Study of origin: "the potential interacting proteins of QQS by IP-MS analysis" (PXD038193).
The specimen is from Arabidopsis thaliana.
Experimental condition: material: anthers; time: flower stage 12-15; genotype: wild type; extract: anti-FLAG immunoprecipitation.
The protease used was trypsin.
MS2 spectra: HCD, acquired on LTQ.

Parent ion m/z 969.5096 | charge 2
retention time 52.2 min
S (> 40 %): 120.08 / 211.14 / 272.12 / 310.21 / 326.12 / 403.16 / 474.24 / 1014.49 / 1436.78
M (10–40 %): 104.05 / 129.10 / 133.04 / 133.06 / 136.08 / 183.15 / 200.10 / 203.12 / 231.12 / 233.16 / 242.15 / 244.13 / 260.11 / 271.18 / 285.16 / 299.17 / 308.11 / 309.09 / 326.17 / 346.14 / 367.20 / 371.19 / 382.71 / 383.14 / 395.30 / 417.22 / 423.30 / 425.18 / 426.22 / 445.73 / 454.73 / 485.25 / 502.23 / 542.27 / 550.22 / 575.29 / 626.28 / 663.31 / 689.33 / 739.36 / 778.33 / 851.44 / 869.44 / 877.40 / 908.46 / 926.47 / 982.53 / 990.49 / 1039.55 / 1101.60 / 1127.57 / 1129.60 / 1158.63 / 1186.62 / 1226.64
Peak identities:
ion	m/z
b4+	403.16
y9+	1014.49
internal-VPL	310.21
internal-VDG	272.12
y13+	1436.78
a5+	474.24
a2+	203.12
y10+	1127.57
y5+	575.29
b2+	231.12
internal-PLVI	423.30
imm M	104.05
y1-H2O+	129.10
internal-VDGV	371.19
b5+	502.23
y6+	689.33
b3+	346.14
y11+	1226.64
internal-PEV	326.17
ID: MVDGVPLVIPEVNPEAMK
Chance of being right: 0.99
Precursor mass error: +2.3 ppm
Backbone bonds with an ion: 9 of 17